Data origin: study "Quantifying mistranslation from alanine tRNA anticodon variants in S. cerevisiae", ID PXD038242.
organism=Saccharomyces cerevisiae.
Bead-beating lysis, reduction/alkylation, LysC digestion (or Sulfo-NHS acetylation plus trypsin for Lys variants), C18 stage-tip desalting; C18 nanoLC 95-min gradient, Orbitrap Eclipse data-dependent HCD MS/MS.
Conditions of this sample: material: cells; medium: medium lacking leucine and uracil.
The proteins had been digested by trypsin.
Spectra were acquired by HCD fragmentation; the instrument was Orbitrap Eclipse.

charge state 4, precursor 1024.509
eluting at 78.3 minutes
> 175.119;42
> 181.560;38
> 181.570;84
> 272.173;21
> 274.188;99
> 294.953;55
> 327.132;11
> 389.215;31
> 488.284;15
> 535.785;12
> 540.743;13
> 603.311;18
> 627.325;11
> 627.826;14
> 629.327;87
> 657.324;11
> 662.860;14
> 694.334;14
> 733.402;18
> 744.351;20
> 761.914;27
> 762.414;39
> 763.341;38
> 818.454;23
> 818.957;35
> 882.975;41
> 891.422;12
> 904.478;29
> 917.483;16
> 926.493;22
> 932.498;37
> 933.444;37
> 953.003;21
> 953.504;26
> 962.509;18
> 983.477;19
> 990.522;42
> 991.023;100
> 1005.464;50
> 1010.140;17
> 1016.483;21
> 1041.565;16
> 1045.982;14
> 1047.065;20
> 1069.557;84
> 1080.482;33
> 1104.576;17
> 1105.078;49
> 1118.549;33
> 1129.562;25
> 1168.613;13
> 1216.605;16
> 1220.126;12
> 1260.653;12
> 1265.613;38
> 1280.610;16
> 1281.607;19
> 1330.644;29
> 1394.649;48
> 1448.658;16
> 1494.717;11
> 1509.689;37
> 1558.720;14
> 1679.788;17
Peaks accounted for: 175.12 -> y1; 274.19 -> y2; 389.22 -> y3; 488.28 -> y4; 540.74 -> y8 2+; 603.31 -> y5; 627.33 -> b11 2+; 627.83 -> b11 2+ M+1; 733.40 -> b13 2+; 761.91 -> b14 2+; 762.41 -> b14 2+ M+1; 763.34 -> y6; 818.45 -> b15 2+; 818.96 -> b15 2+ M+1; 882.98 -> b16 2+; 917.48 -> b17-H2O 2+; 926.49 -> b17 2+; 932.50 -> b8; 933.44 -> y7; 953.00 -> b18-H2O 2+; 953.50 -> b18-NH3 2+; 990.52 -> b19 2+; 1016.48 -> y8-CH4SO; 1041.57 -> a9; 1047.07 -> b20 2+; 1069.56 -> b9; 1080.48 -> y8; 1104.58 -> b21 2+; 1129.56 -> y9-CH4SO; 1168.61 -> b22 2+; 1216.61 -> y10-CH4SO; 1260.65 -> b24-H2O 2+; 1280.61 -> y10; 1281.61 -> y10 M+1; 1330.64 -> y11-CH4SO; 1394.65 -> y11
ID: FRAPEALFHPSVLGLESAGIDQTTYNSIM[+15.9949]K[+42.0106]C[+57.0215]DVDVR (prob. 0.99)
Chemical formula: C179H280N48O58S2; Monoisotopic mass: 4093.9878 Da; Backbone bonds with an ion: 22 of 35; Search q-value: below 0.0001; Source protein: Actin (ACT1, P60010); Position in protein: 255-290; Organism: Saccharomyces cerevisiae; Residues the ladder does not order: F1-F8, P10-S11, V12-L13, A18-G19, T23-Y25, S27-I28